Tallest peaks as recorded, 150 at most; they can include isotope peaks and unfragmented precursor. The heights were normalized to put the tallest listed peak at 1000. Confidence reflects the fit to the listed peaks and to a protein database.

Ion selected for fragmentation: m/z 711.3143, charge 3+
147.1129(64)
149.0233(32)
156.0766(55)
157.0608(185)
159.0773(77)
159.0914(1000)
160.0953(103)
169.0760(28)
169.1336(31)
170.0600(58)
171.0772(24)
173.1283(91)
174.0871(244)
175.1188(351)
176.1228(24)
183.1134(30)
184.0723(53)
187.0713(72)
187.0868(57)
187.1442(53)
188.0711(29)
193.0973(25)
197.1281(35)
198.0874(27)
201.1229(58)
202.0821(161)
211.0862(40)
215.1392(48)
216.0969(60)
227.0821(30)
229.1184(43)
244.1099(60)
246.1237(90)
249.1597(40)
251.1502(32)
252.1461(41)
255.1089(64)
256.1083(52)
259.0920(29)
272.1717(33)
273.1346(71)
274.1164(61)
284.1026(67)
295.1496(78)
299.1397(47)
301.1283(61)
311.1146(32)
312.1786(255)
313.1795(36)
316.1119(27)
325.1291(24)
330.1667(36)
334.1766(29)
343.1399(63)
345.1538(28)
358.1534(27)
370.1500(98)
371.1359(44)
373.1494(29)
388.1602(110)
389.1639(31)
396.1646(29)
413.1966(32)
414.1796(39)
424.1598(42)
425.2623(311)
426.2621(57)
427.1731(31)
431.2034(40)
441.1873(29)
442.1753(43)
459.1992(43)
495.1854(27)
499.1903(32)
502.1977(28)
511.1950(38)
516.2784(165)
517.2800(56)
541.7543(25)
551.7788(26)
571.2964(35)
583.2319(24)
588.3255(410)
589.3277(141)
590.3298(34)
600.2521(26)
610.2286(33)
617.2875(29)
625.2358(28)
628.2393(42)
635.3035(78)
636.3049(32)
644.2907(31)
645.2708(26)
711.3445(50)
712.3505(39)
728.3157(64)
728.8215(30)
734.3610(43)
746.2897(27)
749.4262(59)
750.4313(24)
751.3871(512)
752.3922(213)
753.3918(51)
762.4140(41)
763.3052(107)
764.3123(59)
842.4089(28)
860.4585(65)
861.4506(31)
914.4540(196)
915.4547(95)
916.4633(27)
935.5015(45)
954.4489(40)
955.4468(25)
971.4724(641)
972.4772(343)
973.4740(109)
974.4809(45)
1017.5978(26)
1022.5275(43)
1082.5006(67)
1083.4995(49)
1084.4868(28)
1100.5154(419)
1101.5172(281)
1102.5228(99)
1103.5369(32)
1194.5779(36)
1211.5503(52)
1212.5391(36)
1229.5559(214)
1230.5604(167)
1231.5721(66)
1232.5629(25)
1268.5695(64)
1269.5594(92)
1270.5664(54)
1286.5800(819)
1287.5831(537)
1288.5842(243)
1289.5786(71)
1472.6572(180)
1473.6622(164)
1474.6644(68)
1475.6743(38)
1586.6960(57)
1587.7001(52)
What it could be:
1) NSWGTNWGEEGYYYLHR, firm
Modified residues: none | Elemental formula: C98H126N26O29 | Explained intensity: 77% | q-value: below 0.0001 | Stretches of unproven order: N1-S2, G4-T5
Matched peaks:
159.08 GT internal
159.09 immonium W
160.10 immonium W M+1
174.09 a2
175.12 y1
176.12 y1 M+1
184.07 b2-H2O
187.07 GE internal
198.09 TN-H2O internal
202.08 b2
216.10 TN internal
244.11 WG internal
246.12 SW-CO internal
251.15 LH internal
256.11 SW-H2O internal
259.09 EE internal
273.13 NW-CO internal
274.12 SW internal
295.15 y2-NH3
301.13 NW internal
312.18 y2
313.18 y2 M+1
316.11 GEE internal
345.15 WGT internal
358.15 NWG internal
370.15 b3-H2O
371.14 b3-NH3
373.15 WGE internal
388.16 b3
389.16 b3 M+1
425.26 y3
426.26 y3 M+1
427.17 b4-H2O
459.20 WGTN internal
541.75 y8-H2O^2
571.30 y4-NH3
588.33 y4
589.33 y4 M+1
590.33 y4 M+2
644.29 y15^3
728.32 y11-NH3^2
728.82 y11-NH3^2 M+1
734.36 y5-NH3
751.39 y5
752.39 y5 M+1
753.39 y5 M+2
914.45 y6
915.45 y6 M+1
916.46 y6 M+2
954.45 y7-NH3
955.45 y7-NH3 M+1
971.47 y7
972.48 y7 M+1
973.47 y7 M+2
974.48 y7 M+3
1082.50 y8-H2O
1083.50 y8-H2O M+1
1100.52 y8
1101.52 y8 M+1
1102.52 y8 M+2
1211.55 y9-H2O
1212.54 y9-NH3
1229.56 y9
1230.56 y9 M+1
1231.57 y9 M+2
1268.57 y10-H2O
1269.56 y10-NH3
1270.57 y10-NH3 M+1
1286.58 y10
1287.58 y10 M+1
1288.58 y10 M+2
1289.58 y10 M+3
1472.66 y11
1473.66 y11 M+1
1474.66 y11 M+2
1475.67 y11 M+3
1586.70 y12
1587.70 y12 M+1

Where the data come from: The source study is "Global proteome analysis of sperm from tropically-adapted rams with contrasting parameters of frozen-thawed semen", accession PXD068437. Material from Ovis aries was analysed. Recorded for this sample: strain: hair sheep. enzyme=trypsin. Measurements were performed with Q Exactive Plus as the instrument.